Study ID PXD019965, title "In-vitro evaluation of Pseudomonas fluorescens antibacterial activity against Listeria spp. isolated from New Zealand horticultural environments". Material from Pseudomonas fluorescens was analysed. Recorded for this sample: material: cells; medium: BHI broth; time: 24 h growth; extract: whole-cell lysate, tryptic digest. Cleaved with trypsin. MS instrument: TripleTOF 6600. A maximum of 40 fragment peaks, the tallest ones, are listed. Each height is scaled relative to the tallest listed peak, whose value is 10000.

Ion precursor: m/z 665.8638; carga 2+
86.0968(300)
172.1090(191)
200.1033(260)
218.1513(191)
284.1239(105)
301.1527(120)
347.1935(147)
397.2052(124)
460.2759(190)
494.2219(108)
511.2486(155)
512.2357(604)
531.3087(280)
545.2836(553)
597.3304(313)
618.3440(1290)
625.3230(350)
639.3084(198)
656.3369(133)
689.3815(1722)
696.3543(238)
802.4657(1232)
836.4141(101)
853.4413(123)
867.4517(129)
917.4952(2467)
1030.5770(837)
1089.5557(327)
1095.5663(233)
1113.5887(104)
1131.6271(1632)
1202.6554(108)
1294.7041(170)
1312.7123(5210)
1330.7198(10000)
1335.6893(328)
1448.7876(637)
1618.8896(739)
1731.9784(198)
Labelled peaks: y2 (218.1513); y3 (347.1935); y4 (460.2759); y5 (531.3087); y6 (618.3440); y7 (689.3815); y8 (802.4657); y9 (917.4952); y10 (1030.5770); y11 (1131.6271); y12 (1202.6554); b2 (200.1033); b3 (301.1527); b11 (1113.5887); b3-NH3 (284.1239); b4-NH3 (397.2052); b5-H2O (511.2486); b5-NH3 (512.2357); b6-NH3 (625.3230); b7-NH3 (696.3543); b9-H2O (853.4413); b11-H2O (1095.5663); a2 (172.1090); p (1330.7198); imm. L/I (86.0968)
Candidate: QATLDLASALEAK, 0.99
Theoretical neutral mass: 1329.7140 Da | Bond coverage: 11 of 12 | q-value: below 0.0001 | Order not shown by the fragments: A12-K13